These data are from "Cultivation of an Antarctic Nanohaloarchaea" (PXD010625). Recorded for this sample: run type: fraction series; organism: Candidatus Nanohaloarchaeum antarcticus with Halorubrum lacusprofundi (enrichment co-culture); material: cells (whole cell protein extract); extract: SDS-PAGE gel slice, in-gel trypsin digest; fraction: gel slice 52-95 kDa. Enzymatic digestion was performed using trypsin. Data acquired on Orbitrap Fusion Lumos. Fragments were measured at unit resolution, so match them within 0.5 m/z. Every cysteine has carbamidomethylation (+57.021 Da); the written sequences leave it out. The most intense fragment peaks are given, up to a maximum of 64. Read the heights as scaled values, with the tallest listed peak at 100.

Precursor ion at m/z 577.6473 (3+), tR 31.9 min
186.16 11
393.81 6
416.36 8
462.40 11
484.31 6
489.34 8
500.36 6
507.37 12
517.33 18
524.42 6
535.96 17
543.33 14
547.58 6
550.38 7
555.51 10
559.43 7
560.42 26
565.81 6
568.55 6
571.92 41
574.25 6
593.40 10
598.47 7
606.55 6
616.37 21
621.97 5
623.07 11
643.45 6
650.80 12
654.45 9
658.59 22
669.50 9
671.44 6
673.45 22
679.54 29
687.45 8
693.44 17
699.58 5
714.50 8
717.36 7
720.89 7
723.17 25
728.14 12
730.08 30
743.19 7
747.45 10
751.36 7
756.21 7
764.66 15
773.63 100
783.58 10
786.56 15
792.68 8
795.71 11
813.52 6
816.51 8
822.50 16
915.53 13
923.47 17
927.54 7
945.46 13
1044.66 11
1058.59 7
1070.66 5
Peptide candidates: {"GKTEASLEELLGRAEK": 0.99}
Modified residues: none | Monoisotopic mass: 1729.9210 Da | Share of listed intensity explained: 50% | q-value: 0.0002 | Measured neutral mass: 1729.920 Da | Stretches of unproven order: G1-K2, G12-R13, A14-K16
Peak annotations:
  560.42 y5
  673.45 y6
  786.56 y7
  393.81 y7^2+
  915.53 y8
  1044.66 y9
  623.07 y11^2+
  658.59 y12^2+
  723.17 y13^2+
  773.63 y14^2+
  186.16 b2
  416.36 b4
  574.25 b6
  687.45 b7
  816.51 b8
  945.46 b9
  1058.59 b10
  462.40 b13^3+
  543.33 y5-NH3
  764.66 y14-H2O^2+
  669.50 b7-H2O
  927.54 b9-H2O
  571.92 p-H2O^3+